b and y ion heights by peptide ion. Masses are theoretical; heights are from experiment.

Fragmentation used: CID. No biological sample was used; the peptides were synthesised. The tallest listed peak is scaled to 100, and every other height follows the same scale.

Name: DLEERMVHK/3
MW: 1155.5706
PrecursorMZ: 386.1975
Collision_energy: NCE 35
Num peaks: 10
147.113 1 y1
229.118 10 b2
322.156 1 b5++
335.694 2 y5++
358.161 2 b3
400.216 7 y6++
464.737 100 y7++
505.740 3 b8++
514.281 3 y4
521.279 4 y8++

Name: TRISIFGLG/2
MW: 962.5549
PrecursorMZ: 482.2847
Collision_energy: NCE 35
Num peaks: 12
189.123 2 y2
246.145 4 y3
258.156 3 b2
371.240 2 b3
388.227 11 b7++
393.213 11 y4
444.769 100 b8++
458.272 2 b4
571.356 12 b5
706.413 4 y7
718.425 11 b6
775.446 12 b7

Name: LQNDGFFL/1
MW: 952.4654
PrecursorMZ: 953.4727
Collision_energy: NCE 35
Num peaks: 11
279.170 2 y2
356.193 5 b3
426.239 2 y3
471.220 30 b4
483.260 3 y4
528.241 22 b5
598.287 4 y5
675.310 100 b6
712.330 54 y6
822.378 95 b7
840.389 8 y7

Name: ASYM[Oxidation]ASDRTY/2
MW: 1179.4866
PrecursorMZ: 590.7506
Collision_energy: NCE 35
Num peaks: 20
182.081 9 y1
283.129 18 y2
322.140 5 b3
430.184 6 y7++
439.230 14 y3
449.690 9 b8++
469.175 25 b4
500.214 83 b9++
511.716 100 y8++
540.212 19 b5
554.257 20 y4
555.232 15 y9++
627.244 5 b6
641.289 44 y5
712.326 51 y6
742.271 9 b7
859.361 28 y7
898.372 28 b8
999.420 30 b9
1022.425 5 y8

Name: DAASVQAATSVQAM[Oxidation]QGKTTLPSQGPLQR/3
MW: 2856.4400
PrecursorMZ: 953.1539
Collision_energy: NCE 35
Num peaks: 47
416.262 1 y3
441.743 7 y8++
444.209 2 b5
498.285 4 y9++
513.314 6 y4
570.336 11 y5
572.267 4 b6
643.305 5 b7
663.380 3 y12++
691.891 5 y13++
698.394 4 y6
714.342 5 b8
755.920 5 y14++
785.426 7 y7
815.389 7 b9
829.438 10 y15++
830.902 5 b17++
864.957 16 y16++
881.425 7 b18++
882.479 100 y8
902.421 4 b10
928.986 18 y17++
931.949 11 b19++
978.520 18 y18++
988.491 25 b20++
995.563 12 y9
1001.490 2 b11
1022.036 28 y19++
1037.018 1 b21++
1072.560 35 y20++
1080.534 2 b22++
1096.611 5 y10
1108.079 46 y21++
1129.548 4 b12
1143.597 41 y22++
1144.563 25 b23++
1173.074 3 b24++
1197.659 6 y11
1200.585 5 b13
1207.626 66 y23++
1257.161 8 y24++
1278.142 1 b26++
1300.677 8 y25++
1336.195 4 y26++
1347.621 2 b14
1475.679 2 b15
1975.975 3 b20

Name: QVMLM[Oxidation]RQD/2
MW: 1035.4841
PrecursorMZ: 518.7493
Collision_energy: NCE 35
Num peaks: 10
228.134 29 b2
339.666 43 y5++
388.201 29 b6++
405.186 100 y6++
418.204 100 y3
452.231 57 b7++
454.720 71 y7++
565.240 100 y4
678.324 71 y5
809.364 71 y6

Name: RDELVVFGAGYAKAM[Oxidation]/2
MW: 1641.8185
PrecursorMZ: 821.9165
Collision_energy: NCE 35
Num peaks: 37
237.090 1 y2
272.135 3 b2
365.185 9 y3
392.687 3 y8++
401.178 6 b3
430.237 1 b7++
436.222 6 y4
458.748 2 b8++
494.267 3 b9++
514.262 5 b4
522.777 4 b10++
599.286 4 y5
604.309 3 b11++
613.330 30 b5
621.831 1 y12++
639.828 6 b12++
656.307 19 y6
686.352 1 y13++
703.875 3 b13++
712.399 49 b6
727.344 5 y7
739.394 100 b14++
743.866 1 y14++
784.366 18 y8
859.467 37 b7
916.489 11 b8
931.434 26 y9
987.526 29 b9
1030.503 17 y10
1044.547 21 b10
1129.571 3 y11
1207.611 33 b11
1242.655 3 y12
1278.648 60 b12
1371.698 4 y13
1406.743 13 b13
1477.780 2 b14

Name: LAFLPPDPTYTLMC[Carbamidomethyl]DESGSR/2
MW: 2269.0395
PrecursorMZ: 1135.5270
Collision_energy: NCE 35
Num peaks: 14
332.197 1 b3
445.281 2 b4
754.413 2 b7
810.305 2 y7
913.390 100 y16++
941.345 2 y8
969.932 9 y17++
1043.466 2 y18++
1054.429 1 y9
1115.577 1 b10
1155.477 2 y10
1516.641 8 y13
1728.720 3 y15
1825.773 22 y16

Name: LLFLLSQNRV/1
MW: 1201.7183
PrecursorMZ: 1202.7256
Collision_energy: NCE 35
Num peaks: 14
374.244 16 b3
388.230 3 y3
487.328 18 b4
516.289 4 y4
600.412 12 b5
603.321 10 y5
687.444 3 b6
716.405 5 y6
815.503 5 b7
829.489 8 y7
929.545 5 b8
976.557 7 y8
1085.647 100 b9
1089.641 4 y9

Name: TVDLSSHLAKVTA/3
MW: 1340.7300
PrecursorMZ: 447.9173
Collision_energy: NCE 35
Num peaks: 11
201.123 21 b2
316.150 4 b3
413.743 4 y8++
418.266 5 y4
427.224 9 b8++
429.234 18 b4
457.259 7 y9++
513.801 16 y10++
526.790 5 b10++
571.314 100 y11++
620.848 5 y12++